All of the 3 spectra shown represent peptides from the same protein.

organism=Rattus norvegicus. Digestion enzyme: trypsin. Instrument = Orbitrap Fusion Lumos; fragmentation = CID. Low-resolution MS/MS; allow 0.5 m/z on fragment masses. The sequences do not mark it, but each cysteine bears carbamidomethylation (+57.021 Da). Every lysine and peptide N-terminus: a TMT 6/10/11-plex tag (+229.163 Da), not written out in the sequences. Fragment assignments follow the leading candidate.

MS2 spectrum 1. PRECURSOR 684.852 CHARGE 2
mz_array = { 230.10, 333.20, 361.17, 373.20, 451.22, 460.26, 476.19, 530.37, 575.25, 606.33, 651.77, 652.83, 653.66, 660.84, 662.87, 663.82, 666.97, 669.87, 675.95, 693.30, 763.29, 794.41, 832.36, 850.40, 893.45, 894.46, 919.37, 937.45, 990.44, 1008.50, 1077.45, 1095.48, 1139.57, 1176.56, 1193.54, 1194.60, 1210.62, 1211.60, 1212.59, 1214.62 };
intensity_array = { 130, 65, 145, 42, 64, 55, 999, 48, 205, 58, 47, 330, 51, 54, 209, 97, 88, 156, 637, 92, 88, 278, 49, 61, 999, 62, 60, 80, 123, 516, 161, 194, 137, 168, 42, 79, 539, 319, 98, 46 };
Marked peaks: y6 606.33 | y7 693.30 | y8 794.41 | y9 893.45 | y10 1008.50 | b2 476.19 | b3 575.25 | b5 763.29 | b6 850.40 | b7 937.45 | b9 1095.48 | b10 1194.60 | b6-18 832.36 | b7-18 919.37 | b9-18 1077.45 | b10-18 1176.56 | a1 333.20 | y3 or b1 361.17 | b8-18 or y10-18 990.44 | parent-18^2 675.95 | y9 iso1 894.46
Leading candidate: MDVTSSSASVR [firm]

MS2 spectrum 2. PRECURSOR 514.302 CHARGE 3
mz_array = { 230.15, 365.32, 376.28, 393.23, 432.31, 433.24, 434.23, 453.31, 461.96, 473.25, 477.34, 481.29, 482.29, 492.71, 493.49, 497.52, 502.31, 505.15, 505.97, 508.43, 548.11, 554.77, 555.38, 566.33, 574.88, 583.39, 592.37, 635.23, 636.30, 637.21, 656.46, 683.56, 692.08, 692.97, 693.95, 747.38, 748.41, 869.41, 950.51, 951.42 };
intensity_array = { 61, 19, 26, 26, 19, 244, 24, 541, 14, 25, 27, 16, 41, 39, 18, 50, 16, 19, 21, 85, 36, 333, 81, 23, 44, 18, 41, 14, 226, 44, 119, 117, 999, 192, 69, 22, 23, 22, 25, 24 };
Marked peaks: y1 376.28 | y2 433.24 | y4^2 453.31 | b1 393.23 | b3 636.30 | b4^2 497.52 | b5^2 554.77 | parent-18^3 508.43 | y2 iso1 434.23 | b3 iso1 637.21
Leading candidate: YQDKDGK [firm]

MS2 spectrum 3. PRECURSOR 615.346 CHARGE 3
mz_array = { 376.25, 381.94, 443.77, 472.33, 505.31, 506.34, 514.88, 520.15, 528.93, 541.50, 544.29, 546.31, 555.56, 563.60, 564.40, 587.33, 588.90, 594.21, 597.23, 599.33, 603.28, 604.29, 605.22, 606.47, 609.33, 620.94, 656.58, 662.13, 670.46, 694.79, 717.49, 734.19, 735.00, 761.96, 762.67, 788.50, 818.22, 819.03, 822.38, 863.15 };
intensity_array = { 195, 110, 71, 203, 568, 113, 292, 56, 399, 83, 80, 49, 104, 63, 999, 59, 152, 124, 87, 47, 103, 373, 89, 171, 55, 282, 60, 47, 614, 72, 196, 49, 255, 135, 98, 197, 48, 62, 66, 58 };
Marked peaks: y1 376.25 | y2 505.31 | y3 604.29 | y4 717.49 | y5 788.50 | b5^2 443.77 | b6^2 472.33 | b7^2 528.93 | b8^2 564.40 | b9^2 620.94 | b10^2 670.46 | y3-17 587.33 | a3 597.23 | y2 iso1 506.34 | y3 iso1 605.22
Leading candidate: EEHFNGIALVEK [firm]

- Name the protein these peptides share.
  Aldo-keto reductase family 7 member A3 (Akr7a3, P38918).

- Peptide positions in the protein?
  MDVTSSSASVR (19-29), YQDKDGK (207-213), EEHFNGIALVEK (235-246).

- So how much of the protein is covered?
  The coverage comes to 30 of 327 residues, or 9%.